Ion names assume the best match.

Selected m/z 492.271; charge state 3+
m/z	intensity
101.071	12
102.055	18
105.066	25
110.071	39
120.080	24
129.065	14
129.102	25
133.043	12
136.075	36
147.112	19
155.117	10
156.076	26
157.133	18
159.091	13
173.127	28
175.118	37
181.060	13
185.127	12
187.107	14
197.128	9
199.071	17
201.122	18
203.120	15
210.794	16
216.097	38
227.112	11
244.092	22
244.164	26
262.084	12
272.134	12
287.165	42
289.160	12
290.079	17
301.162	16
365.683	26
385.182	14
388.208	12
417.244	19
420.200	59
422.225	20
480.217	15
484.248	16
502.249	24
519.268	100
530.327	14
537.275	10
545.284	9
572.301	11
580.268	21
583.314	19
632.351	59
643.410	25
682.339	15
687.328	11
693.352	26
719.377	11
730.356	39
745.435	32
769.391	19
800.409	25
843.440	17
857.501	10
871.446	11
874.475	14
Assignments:
| m/z | ion |
|---|---|
| 102.055 | imm. E |
| 110.071 | imm. H |
| 175.118 | y_1 |
| 272.134 | y_2-NH3 |
| 289.160 | y_2 |
| 301.162 | b_5^2+ |
| 365.683 | b_6^2+ |
| 388.208 | b_3 |
| 420.200 | y_3 |
| 422.225 | b_7^2+ |
| 480.217 | internal HNVE |
| 502.249 | b_4 |
| 519.268 | y_4 |
| 632.351 | y_5 |
| 730.356 | b_6 |
| 745.435 | y_6 |
| 843.440 | b_7 |
| 874.475 | y_7 |
Ranking:
#1 LHHNVELLVMNR [99%]
Mods: none
Chemical formula: C64H107N21O17S
Cleavages seen: 9 of 11
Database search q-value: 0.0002
Protein: Sorting nexin-2 (LOC116297462, A0A6P8IA27)
Position in protein: 297-308

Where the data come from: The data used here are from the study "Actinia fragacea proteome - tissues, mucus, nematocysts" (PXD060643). Organism: Actinia fragacea. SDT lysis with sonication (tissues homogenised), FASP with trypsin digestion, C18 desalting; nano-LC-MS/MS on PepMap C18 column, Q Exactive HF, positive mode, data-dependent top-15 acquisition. Sample conditions: extract: SDT buffer protein extract, trypsin digest. Proteins were proteolysed with trypsin. Acquisition instrument: Q Exactive HF.